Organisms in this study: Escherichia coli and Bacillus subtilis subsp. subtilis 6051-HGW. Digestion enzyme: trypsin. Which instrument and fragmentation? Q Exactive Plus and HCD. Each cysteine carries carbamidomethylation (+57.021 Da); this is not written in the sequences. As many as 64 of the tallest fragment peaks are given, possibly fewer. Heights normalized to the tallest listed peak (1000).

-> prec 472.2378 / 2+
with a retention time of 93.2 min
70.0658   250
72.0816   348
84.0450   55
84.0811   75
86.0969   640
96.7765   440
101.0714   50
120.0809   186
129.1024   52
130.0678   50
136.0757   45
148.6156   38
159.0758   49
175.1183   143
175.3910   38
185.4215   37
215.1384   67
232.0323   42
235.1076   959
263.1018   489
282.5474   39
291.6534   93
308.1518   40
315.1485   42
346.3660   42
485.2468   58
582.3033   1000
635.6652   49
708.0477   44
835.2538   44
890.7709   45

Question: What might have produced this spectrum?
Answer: DFVPYFR [highly likely]

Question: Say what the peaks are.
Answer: y1 = 175.1183; y3 = 485.2468; y4 = 582.3033; y4++ = 291.6534; b2 = 263.1018; a2 = 235.1076; P immonium = 70.0658; V immonium = 72.0816; F immonium = 120.0809; Y immonium = 136.0757

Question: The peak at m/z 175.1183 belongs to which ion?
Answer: What appears at m/z 175.1183 is y1, namely the last residue (R), charge 1+.

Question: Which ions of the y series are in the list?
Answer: y1, y3 and y4.